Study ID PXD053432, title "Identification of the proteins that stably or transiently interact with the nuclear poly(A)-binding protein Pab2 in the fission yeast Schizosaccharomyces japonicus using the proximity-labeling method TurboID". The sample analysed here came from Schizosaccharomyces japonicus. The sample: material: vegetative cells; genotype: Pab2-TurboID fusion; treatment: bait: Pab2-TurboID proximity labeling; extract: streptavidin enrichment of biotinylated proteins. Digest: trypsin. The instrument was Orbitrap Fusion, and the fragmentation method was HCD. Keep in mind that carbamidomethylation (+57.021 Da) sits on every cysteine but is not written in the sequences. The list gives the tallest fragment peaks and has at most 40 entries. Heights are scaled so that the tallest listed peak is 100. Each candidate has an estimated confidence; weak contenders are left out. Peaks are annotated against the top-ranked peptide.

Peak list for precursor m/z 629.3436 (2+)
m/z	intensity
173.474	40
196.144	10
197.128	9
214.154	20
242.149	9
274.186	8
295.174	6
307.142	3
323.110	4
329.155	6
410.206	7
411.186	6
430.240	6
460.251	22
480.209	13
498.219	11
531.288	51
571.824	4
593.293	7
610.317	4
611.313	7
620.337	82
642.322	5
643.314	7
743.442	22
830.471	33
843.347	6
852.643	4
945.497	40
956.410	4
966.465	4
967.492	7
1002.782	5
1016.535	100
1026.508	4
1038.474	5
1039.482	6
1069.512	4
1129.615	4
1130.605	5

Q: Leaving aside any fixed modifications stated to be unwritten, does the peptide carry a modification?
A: None to report.

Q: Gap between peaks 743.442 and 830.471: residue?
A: The gap amounts to 87.029; the matching residue is serine (S) at residue mass 87.032.

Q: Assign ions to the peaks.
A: 214.154 is a(2) | 242.149 is b(2) | 274.186 is y(2) | 295.174 is b(3)-H2O | 410.206 is b(4)-H2O | 411.186 is b(4)-NH3 | 460.251 is y(4) | 498.219 is b(5)-NH3 | 531.288 is y(5) | 610.317 is b(6)-H2O | 620.337 is p-H2O++ | 743.442 is y(7) | 830.471 is y(8) | 945.497 is y(9) | 1016.535 is y(10) | 1129.615 is y(11)

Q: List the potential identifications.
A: QIADSLVAGEVR (almost certain, 99%)

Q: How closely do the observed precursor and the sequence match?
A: The theoretical value, m/z 629.3435, yields a relative error of +0.1 ppm.